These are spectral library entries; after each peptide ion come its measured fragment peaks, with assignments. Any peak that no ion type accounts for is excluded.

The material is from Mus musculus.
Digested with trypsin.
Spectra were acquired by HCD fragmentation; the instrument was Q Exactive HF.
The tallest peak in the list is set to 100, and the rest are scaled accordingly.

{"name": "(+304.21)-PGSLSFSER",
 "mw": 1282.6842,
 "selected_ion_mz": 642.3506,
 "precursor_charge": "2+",
 "msms": [[175.119, 100, "y1"], [546.321, 38, "b3"], [305.215, 38, "whole tag"], [120.081, 32, "immonium F"], [659.406, 27, "b4"], [728.427, 26, "b5-18"], [746.437, 26, "b5"], [158.093, 24, "y1-17"], [538.262, 14, "y4"], [374.167, 13, "y3-17"], [528.311, 13, "b3-18"], [625.295, 12, "y5"], [882.433, 10, "y8"], [459.289, 10, "b2"], [391.194, 9, "y3"], [825.411, 9, "y7"], [304.162, 9, "y2"], [738.378, 9, "y6"]]}
Conf.: very strong